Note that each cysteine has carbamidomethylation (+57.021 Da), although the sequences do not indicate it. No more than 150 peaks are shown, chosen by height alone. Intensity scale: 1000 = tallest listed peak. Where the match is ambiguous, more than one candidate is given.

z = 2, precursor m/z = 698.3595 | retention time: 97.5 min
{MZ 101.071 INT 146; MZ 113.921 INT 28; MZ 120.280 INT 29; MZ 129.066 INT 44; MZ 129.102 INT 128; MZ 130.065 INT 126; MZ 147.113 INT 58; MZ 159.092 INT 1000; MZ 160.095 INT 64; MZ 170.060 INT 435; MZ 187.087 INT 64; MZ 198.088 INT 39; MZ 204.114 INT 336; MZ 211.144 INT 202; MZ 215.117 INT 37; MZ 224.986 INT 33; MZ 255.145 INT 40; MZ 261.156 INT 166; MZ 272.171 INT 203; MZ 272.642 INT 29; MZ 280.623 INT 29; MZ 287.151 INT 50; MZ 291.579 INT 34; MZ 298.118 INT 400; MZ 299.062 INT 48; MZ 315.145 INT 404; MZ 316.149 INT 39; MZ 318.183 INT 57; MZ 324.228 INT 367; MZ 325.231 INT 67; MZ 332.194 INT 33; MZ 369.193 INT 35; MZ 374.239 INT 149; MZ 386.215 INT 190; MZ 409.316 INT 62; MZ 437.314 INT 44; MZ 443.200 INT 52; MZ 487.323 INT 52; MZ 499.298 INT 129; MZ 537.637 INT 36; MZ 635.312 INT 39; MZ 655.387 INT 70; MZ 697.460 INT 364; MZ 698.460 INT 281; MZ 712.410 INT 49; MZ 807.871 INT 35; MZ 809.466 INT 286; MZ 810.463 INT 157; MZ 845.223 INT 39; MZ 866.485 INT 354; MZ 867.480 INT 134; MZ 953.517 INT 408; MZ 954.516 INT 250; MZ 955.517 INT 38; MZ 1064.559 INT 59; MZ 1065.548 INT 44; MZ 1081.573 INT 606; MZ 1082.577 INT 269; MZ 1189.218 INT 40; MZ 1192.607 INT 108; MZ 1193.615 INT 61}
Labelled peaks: 272.171 y_2 +PR; 386.215 y_3 +N; 499.298 y_4 +I; 655.387 y_6 +GV; 712.410 y_7 +G; 809.466 y_8 +P; 866.485 y_9 +G; 953.517 y_10 +S; 1081.573 y_11 +Q; 315.145 b_2 +WQ; 443.200 b_3 +Q; 255.145 y_2-NH3; 369.193 y_3-NH3; 1064.559 y_11-NH3; 1192.607 y_12-NH3; 298.118 b_2-NH3; 287.151 a_2; 101.071 immonium Q; 159.092 immonium W; 160.095 immonium W isotope; 316.149 b_2 isotope; 810.463 y_8 isotope; 954.516 y_10 isotope; 955.517 y_10 2nd isotope; 1082.577 y_11 isotope; 1193.615 y_12-NH3 isotope
Peptide call: WQQSGPGGVINPR, 0.99
Monoisotopic mass: 1394.7055 Da | Precursor mass error: -0.8 ppm | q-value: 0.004 | Peptide ends: one end was not made by the enzyme | Residues the ladder does not order: W1-Q2, G8-V9, P12-R13

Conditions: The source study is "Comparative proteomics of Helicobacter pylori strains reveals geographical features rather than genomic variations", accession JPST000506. Proteins were proteolysed with trypsin.